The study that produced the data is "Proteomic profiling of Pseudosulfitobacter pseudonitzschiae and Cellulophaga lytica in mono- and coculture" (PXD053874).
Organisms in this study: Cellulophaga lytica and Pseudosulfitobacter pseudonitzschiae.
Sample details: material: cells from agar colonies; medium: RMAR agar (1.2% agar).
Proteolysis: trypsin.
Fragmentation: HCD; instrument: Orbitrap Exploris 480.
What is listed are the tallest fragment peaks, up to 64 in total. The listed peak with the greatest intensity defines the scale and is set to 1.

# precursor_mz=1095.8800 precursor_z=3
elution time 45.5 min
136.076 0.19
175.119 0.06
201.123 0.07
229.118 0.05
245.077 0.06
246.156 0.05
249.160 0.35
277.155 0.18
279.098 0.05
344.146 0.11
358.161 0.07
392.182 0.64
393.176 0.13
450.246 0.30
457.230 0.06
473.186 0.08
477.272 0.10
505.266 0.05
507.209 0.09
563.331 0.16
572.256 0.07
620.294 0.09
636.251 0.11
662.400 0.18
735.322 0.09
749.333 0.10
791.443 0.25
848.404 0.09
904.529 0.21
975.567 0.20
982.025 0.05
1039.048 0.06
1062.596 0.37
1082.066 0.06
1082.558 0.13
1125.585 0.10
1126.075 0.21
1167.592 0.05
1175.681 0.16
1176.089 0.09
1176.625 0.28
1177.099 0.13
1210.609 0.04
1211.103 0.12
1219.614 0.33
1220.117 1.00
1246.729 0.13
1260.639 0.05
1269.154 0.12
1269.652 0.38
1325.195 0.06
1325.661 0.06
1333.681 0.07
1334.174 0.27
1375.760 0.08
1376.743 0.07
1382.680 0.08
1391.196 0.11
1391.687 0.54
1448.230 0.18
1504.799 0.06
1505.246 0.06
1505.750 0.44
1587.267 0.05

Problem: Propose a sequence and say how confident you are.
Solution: {"IYDIDEVSTSSNNTNKEEALSALEVLGFAR": "99%"}

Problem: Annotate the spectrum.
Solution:
136.076 imm Y
175.119 y1
201.123 internal LS
229.118 internal DI
245.077 internal DE
246.156 y2
249.160 a2
277.155 b2
279.098 internal YD
344.146 internal DID
358.161 internal IDE
392.182 b3
450.246 y4
457.230 internal IDEV
473.186 internal DIDE
477.272 a4
505.266 b4
507.209 internal YDID
563.331 y5
620.294 b5
662.400 y6
749.333 b6
791.443 y7
848.404 b7
904.529 y8
975.567 y9
1062.596 y10
1082.066 y20++
1125.585 y21++
1167.592 y22-NH3++
1175.681 y11
1176.089 y22++
1210.609 y23-H2O++
1211.103 y23-NH3++
1219.614 y23++
1246.729 y12
1260.639 y24-NH3++
1269.154 y24++
1333.681 y25++
1375.760 y13
1382.680 y26-NH3++
1391.196 y26++
1504.799 y14
1505.246 y28++